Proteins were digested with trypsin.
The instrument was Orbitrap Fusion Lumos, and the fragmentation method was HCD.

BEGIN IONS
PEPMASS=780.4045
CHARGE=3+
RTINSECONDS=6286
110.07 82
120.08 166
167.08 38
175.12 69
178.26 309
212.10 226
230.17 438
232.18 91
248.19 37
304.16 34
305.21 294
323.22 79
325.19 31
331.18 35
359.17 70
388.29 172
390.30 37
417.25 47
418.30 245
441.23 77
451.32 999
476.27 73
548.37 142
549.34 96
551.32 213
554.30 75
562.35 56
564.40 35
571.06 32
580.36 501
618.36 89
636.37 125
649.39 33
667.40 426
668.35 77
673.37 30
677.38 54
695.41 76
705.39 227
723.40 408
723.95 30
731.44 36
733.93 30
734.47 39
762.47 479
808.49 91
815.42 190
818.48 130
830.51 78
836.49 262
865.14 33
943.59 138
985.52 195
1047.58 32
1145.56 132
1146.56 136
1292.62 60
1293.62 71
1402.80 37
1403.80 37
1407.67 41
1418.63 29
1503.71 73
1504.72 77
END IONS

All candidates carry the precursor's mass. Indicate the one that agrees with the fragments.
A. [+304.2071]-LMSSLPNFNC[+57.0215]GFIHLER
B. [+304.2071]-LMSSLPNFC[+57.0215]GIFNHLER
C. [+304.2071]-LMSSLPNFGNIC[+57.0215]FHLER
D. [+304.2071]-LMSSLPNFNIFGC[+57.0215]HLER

B ([+304.2071]-LMSSLPNFC[+57.0215]GIFNHLER).

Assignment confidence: 99%
Peak annotations: 110.07 [Imm-H] | 120.08 [Imm-F] | 175.12 [y1] | 304.16 [y2] | 305.21 [intact tag] | 325.19 [internal LPN] | 359.17 [internal PNF] | 390.30 [a1] | 417.25 [y3] | 418.30 [b1] | 549.34 [b2] | 554.30 [y4] | 618.36 [b3-H2O] | 636.37 [b3] | 668.35 [y5] | 695.41 [a4] | 705.39 [b4-H2O] | 723.40 [b4] | 808.49 [a5] | 815.42 [y6] | 818.48 [b5-H2O] | 836.49 [b5] | 985.52 [y8] | 1047.58 [b7] | 1145.56 [y9] | 1146.56 [y9 13C] | 1292.62 [y10] | 1293.62 [y10 13C] | 1503.71 [y12] | 1504.72 [y12 13C]